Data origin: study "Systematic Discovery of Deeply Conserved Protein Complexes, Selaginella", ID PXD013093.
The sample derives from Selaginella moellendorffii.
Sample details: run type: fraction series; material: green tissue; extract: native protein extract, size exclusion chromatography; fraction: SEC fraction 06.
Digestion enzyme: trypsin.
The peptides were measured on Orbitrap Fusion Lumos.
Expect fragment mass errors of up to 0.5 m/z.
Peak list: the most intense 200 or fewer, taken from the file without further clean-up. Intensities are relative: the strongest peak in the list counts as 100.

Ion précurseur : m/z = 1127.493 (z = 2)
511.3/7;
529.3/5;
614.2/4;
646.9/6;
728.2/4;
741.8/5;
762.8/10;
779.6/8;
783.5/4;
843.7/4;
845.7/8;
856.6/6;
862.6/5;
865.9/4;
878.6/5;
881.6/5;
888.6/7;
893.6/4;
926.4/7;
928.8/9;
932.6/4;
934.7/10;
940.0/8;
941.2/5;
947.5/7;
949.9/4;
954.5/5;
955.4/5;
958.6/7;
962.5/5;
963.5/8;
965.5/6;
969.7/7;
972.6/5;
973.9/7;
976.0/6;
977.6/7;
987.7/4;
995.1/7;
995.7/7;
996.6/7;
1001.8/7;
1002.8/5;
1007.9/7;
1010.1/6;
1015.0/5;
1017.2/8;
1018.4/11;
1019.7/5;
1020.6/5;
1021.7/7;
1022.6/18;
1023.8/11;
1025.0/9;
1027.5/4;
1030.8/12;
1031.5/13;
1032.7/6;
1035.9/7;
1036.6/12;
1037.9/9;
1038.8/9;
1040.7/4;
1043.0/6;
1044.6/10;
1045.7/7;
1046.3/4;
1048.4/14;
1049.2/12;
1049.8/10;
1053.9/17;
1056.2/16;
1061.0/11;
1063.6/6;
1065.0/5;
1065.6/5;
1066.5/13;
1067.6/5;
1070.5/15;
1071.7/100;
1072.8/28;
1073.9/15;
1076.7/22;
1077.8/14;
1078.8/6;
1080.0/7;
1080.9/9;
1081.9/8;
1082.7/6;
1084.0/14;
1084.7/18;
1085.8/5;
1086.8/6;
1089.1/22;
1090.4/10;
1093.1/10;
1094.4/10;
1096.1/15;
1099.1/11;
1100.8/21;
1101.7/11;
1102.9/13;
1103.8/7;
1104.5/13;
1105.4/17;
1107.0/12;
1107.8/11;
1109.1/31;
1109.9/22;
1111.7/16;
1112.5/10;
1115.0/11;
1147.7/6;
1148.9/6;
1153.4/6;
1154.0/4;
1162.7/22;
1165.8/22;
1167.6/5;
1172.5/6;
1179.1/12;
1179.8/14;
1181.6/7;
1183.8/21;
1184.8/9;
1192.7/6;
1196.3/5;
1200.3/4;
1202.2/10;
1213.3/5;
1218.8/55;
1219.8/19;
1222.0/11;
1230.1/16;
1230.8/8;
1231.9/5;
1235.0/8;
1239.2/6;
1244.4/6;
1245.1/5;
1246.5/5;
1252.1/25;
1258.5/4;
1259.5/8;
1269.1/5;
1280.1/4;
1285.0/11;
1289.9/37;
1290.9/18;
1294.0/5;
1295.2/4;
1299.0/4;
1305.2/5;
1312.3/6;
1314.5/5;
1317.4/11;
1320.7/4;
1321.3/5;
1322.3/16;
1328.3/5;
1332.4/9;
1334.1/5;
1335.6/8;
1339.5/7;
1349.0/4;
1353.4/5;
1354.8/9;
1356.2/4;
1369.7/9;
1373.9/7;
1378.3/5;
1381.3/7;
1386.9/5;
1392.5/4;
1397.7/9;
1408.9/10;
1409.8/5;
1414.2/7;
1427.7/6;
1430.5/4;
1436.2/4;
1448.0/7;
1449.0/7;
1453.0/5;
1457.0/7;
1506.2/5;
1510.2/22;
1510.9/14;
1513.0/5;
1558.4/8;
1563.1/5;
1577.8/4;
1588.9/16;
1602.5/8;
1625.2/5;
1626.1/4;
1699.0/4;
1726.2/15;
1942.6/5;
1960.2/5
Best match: M[Oxidation]M[Oxidation]FSTDGYAFPETYYLGTK - 90%
Formula: C103H144N20O33S2; Share of listed intensity explained: 20%; Backbone bonds with an ion: 7 of 18; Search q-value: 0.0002; From protein: GS catalytic domain-containing protein (SELMODRAFT_73896, D8QQS3); Precursor neutral mass: 2252.971 Da; Stretches of unproven order: F3-S4, T5-G7, P11-E12, T13-K19
Annotation:
y9	1071.7
y10	1218.8
y11	1289.9
y9 isotope	1072.8
b10-H2O	1165.8
b10	1183.8
y10 isotope	1219.8
y11 isotope	1290.9
y15	1726.2
b9	1036.6
b10 isotope	1184.8
y7	845.7
b4-H2O	511.3
b8-H2O	947.5
b8	965.5
y17	1960.2
b4	529.3
y12	1453.0